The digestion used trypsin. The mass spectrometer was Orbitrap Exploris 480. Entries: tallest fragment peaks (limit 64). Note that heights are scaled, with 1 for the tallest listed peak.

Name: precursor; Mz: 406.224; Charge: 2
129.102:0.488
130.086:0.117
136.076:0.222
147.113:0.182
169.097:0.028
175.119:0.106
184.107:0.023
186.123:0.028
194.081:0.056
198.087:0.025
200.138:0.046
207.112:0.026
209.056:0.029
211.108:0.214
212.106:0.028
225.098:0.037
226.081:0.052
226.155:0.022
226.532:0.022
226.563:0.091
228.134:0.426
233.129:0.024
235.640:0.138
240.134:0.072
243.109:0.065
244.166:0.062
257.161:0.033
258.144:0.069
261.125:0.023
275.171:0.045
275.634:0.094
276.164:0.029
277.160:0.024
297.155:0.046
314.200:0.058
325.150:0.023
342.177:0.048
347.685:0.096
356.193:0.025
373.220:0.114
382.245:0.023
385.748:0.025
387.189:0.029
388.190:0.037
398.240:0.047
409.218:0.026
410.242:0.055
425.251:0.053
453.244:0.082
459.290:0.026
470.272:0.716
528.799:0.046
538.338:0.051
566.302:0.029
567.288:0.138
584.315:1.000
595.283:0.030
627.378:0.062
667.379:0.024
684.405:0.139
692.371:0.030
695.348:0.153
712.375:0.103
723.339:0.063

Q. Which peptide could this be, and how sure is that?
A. VQNPPTR (99%)

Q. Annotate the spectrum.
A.
| m/z | ion |
|---|---|
| 175.12 | y1 |
| 200.14 | a2 |
| 211.11 | b2-NH3 |
| 228.13 | b2 |
| 235.64 | y4++ |
| 243.11 | internal QN |
| 276.16 | y2 |
| 325.15 | b3-NH3 |
| 342.18 | b3 |
| 347.69 | y6-H2O++ |
| 356.19 | y3-NH3 |
| 373.22 | y3 |
| 453.24 | y4-NH3 |
| 470.27 | y4 |
| 566.30 | y5-H2O |
| 567.29 | y5-NH3 |
| 584.32 | y5 |
| 695.35 | y6-NH3 |
| 712.38 | y6 |
Further peaks fit a co-eluting peptide: KGPAAIQK (2+, m/z 406.75): y1 147.11, b2 186.12, y2 275.17, b5 425.25, y4 459.29, b6 538.34, y6 627.38, y7 684.41